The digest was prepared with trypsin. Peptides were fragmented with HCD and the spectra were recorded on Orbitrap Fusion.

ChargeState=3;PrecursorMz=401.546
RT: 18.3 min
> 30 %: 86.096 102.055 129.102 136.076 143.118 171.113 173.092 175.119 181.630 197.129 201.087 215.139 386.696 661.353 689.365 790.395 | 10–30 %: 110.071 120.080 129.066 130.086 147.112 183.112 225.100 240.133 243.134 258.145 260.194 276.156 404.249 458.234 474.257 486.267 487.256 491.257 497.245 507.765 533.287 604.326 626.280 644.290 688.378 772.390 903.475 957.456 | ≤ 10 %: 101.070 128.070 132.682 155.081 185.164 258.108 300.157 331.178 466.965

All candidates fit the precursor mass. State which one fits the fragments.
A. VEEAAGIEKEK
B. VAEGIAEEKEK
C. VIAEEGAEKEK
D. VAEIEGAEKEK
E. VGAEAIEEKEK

Best fit: D
b and y ions matched: 4 for A, 7 for B, 8 for C, 11 for D and 4 for E.

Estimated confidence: 0.99
Fragment ions:
86.096 → L/I immonium
101.070 → int GA-CO
102.055 → E immonium
129.066 → int GA
129.102 → y(1)-H2O
130.086 → y(1)-NH3
143.118 → a(2)
147.112 → y(1)
171.113 → b(2)
173.092 → int AE-CO
201.087 → int AE
215.139 → int EI-CO
243.134 → int EI
258.108 → int EGA
258.145 → y(2)-H2O
276.156 → y(2)
300.157 → b(3)
331.178 → y(6)²⁺
386.696 → y(7)-H2O²⁺
404.249 → y(3)
507.765 → y(9)-H2O²⁺
533.287 → y(4)
604.326 → y(5)
661.353 → y(6)
772.390 → y(7)-H2O
790.395 → y(7)
903.475 → y(8)